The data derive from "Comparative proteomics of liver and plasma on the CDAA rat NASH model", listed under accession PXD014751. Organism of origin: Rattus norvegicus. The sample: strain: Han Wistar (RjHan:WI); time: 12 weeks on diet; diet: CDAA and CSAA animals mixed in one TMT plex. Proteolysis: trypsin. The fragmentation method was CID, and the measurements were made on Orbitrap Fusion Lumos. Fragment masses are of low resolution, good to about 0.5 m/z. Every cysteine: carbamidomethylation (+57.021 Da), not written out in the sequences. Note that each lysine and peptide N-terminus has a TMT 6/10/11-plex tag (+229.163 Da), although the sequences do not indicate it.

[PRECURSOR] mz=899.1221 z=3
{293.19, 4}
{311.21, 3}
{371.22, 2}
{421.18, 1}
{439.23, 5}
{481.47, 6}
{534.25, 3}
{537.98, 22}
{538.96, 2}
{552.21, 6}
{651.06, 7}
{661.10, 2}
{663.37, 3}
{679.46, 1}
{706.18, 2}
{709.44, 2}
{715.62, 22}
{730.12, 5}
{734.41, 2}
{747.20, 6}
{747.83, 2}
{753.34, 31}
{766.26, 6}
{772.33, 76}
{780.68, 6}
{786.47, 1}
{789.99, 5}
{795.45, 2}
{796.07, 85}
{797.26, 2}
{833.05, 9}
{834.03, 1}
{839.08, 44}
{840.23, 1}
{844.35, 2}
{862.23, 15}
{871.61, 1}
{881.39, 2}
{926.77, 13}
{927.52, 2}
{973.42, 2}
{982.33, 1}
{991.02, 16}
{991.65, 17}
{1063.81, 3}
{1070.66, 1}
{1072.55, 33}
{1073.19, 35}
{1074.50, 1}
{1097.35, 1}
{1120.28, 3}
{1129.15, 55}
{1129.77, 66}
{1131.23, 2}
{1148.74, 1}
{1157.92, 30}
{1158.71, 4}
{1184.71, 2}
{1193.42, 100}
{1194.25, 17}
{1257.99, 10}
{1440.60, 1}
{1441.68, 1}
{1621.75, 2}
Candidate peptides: {"CLTKLPEGTTYEEYLGAEY": 0.99}
Error: -2.2 ppm; Share of listed intensity explained: 45%; Bond coverage: 13 of 18; Precursor neutral mass: 2694.344 Da; Specificity: one end was not made by the enzyme; Residues whose order the peaks leave open: C1-K4, P6-E7, G8-T9
Annotation:
{293.19, 4} [y2-H2O]
{311.21, 3} [y2]
{371.22, 2} [?]
{421.18, 1} [?]
{439.23, 5} [y4]
{481.47, 6} [b4^2]
{534.25, 3} [y5-H2O]
{537.98, 22} [b5^2]
{538.96, 2} [?]
{552.21, 6} [y5]
{651.06, 7} [b7^2]
{661.10, 2} [?]
{663.37, 3} [?]
{679.46, 1} [?]
{706.18, 2} [?]
{709.44, 2} [?]
{715.62, 22} [y6]
{730.12, 5} [b9^2]
{734.41, 2} [?]
{747.20, 6} [?]
{747.83, 2} [?]
{753.34, 31} [?]
{766.26, 6} [?]
{772.33, 76} [?]
{780.68, 6} [b10^2]
{786.47, 1} [?]
{789.99, 5} [?]
{795.45, 2} [?]
{796.07, 85} [?]
{797.26, 2} [?]
{833.05, 9} [?]
{834.03, 1} [?]
{839.08, 44} [?]
{840.23, 1} [?]
{844.35, 2} [y7]
{862.23, 15} [b11^2]
{871.61, 1} [?]
{881.39, 2} [?]
{926.77, 13} [b12^2]
{927.52, 2} [?]
{973.42, 2} [y8]
{982.33, 1} [?]
{991.02, 16} [b13^2]
{991.65, 17} [?]
{1063.81, 3} [?]
{1070.66, 1} [?]
{1072.55, 33} [b14^2]
{1073.19, 35} [?]
{1074.50, 1} [?]
{1097.35, 1} [?]
{1120.28, 3} [b15-H2O^2]
{1129.15, 55} [b15^2]
{1129.77, 66} [?]
{1131.23, 2} [?]
{1148.74, 1} [?]
{1157.92, 30} [b16^2]
{1158.71, 4} [?]
{1184.71, 2} [?]
{1193.42, 100} [b17^2]
{1194.25, 17} [?]
{1257.99, 10} [b18^2]
{1440.60, 1} [?]
{1441.68, 1} [?]
{1621.75, 2} [y14]